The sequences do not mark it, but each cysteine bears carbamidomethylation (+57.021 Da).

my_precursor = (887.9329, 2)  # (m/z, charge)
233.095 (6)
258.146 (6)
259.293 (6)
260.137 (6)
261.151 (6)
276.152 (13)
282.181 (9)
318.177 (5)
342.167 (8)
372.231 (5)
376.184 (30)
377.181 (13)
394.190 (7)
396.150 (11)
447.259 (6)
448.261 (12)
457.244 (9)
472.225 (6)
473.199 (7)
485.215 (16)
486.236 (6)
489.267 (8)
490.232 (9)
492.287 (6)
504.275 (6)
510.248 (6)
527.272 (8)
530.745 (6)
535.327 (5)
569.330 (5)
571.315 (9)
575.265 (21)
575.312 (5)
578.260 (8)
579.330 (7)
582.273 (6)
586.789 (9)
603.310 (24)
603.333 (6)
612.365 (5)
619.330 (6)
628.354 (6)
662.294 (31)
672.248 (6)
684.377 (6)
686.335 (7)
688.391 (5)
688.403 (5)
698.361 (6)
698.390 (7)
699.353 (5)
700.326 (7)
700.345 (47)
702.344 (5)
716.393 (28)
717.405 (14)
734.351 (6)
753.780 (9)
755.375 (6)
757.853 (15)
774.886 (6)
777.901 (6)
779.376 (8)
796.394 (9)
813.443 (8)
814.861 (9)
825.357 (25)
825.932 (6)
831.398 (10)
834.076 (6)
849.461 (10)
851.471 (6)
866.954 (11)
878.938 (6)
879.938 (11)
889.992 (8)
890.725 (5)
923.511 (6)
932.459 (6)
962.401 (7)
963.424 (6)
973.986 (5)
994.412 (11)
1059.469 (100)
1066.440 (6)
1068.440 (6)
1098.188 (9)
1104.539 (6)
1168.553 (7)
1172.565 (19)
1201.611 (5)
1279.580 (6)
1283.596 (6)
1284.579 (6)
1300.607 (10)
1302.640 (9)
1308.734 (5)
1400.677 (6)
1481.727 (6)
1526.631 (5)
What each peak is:
y2 +EK: 276.152
y5 +PSD: 575.265
y6 +S: 662.294
y7 +Y: 825.357
y9 +PH: 1059.469
y10 +L: 1172.565
y11 +Q: 1300.607
y12²⁺ +V: 700.345
y13²⁺ +D: 757.853
y14²⁺ +F: 831.398
b3 +IFD: 376.184
b5 +VQ: 603.310
b6 +L: 716.393
b7 +P: 813.443
y2-H2O: 258.146
y8-NH3²⁺: 473.199
y10-NH3²⁺: 578.260
y11-NH3: 1283.596
b4-H2O: 457.244
b6-H2O: 698.390
a5: 575.312
a6: 688.403
int PHYS: 485.215
Possible sequences:
* IFDVQLPHYSPSDEK: secure, 99%
Modifications: none
Molecular formula: C81H119N19O26
Theoretical neutral mass: 1773.8574 Da
Precursor error: -3.4 ppm
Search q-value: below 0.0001
Protein: Prostacyclin synthase (PTGIS, Q16647)
Position in protein: 107-121
Species: Homo sapiens

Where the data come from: Organism(s): Homo sapiens. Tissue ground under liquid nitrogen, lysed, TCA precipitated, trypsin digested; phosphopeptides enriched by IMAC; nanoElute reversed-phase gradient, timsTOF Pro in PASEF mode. Conditions of this sample: material: esophagogastric junction tissue. Proteins were subjected to digestion with trypsin.